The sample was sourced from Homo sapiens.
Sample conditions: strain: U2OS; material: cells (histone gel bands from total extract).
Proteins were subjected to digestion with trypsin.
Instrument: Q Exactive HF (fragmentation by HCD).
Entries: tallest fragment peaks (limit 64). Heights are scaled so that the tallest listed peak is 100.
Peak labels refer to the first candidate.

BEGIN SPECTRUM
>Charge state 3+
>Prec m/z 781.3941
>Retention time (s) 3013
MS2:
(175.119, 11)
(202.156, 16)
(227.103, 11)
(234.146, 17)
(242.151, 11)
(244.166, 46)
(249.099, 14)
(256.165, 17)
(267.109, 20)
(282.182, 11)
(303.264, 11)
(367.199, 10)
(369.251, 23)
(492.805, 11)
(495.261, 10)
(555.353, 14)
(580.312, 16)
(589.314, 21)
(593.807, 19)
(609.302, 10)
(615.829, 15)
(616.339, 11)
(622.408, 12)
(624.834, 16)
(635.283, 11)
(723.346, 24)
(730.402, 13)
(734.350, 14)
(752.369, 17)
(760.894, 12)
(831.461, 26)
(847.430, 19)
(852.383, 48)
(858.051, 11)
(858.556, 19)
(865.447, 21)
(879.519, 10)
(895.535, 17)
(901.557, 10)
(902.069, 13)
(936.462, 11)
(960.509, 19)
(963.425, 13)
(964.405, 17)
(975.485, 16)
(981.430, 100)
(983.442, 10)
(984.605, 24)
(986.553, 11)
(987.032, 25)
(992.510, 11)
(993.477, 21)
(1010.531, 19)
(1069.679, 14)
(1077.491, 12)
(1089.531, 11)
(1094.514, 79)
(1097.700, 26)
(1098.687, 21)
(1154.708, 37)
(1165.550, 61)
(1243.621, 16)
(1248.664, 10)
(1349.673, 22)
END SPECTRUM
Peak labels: y2 at 234.146; internal-LQ at 242.151; b2-H2O at 249.099; internal-K(+56.03)A at 256.165; b2 at 267.109; internal-K(+56.03)AI at 369.251; y4 at 495.261; b9-H2O++ at 580.312; b9++ at 589.314; y5 at 609.302; b10-H2O++ at 615.829; b10++ at 624.834; b5-H2O at 635.283; y6 at 723.346; b6-H2O at 734.350; b7-H2O at 847.430; y7 at 852.383; b7 at 865.447; y8-H2O at 963.425; y8-NH3 at 964.405; b8-H2O at 975.485; y8 at 981.430; y9-NH3 at 1077.491; b18-H2O++ at 1089.531; y9 at 1094.514; y10 at 1165.550; b10 at 1248.664; y11 at 1349.673
Assignment: EHEKEVLQK(+56.03)AIEENNNFSK - probable, 90%
Modified residues: propionylation on K9; Chemical formula: C101H160N28O36; Monoisotopic mass: 2341.1550 Da; Error: +2.3 ppm; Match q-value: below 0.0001; From protein: Stathmin (STMN1, P16949); Residues: 77-95; Residues the ladder does not order: E1-H2, E3-L7, N16-F17, S18-K19